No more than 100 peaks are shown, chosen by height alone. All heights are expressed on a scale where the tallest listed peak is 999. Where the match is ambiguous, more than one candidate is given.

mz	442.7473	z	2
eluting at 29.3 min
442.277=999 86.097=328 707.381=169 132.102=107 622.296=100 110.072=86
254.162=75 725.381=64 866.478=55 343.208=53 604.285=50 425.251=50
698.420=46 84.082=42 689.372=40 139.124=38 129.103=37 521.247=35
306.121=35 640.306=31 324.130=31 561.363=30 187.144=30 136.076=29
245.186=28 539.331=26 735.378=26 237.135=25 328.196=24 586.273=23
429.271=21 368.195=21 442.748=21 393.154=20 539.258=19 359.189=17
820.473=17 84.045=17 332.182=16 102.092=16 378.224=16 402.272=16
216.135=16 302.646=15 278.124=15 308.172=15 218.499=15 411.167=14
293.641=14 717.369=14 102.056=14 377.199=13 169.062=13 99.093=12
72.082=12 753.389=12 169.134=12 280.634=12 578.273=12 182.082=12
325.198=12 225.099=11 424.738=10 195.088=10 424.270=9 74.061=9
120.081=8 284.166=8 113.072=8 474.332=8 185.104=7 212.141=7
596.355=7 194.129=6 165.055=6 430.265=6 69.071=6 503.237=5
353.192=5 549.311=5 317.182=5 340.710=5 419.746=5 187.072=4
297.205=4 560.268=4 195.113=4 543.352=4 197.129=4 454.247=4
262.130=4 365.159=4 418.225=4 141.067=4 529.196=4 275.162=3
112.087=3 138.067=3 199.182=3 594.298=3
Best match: EGHSKTIL - 99%
Modified residues: none
Molecular formula: C38H65N11O13
Monoisotopic mass: 883.4763 Da
Mass error: +4.2 ppm
Intensity explained: 35%
Bonds covered: 7 of 7
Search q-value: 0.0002
Organism: Homo sapiens
Precursor neutral mass: 883.480 Da
Matched peaks:
L/I immonium	86.097
y1	132.102
b6-H2O	622.296
H immonium	110.072
y6	698.420
K-NH3 immonium	84.082
b5-H2O	521.247
b3-H2O	306.121
b6	640.306
b3	324.130
y5	561.363
y2	245.186
b7-H2O	735.378
b7-H2O(2+)	368.195
precursor(2+)	442.748
b4-H2O	393.154
b5	539.258
E-H2O immonium	84.045
y7(2+)	378.224
internal SK	216.135
b4	411.167
a1	102.056
b7(2+)	377.199
b2-H2O	169.062
b7	753.389
internal HS	225.099
internal GH	195.088
T immonium	74.061
y4	474.332
internal SKTI	430.265
internal HSK	353.192
internal SKT	317.182
y6-H2O(2+)	340.710
b2	187.072
y5-H2O	543.352

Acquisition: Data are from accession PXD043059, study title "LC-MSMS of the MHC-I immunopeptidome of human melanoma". In terms of species, the sample is from Homo sapiens. The analysis was done without digesting the sample with a protease. Run on orbitrap.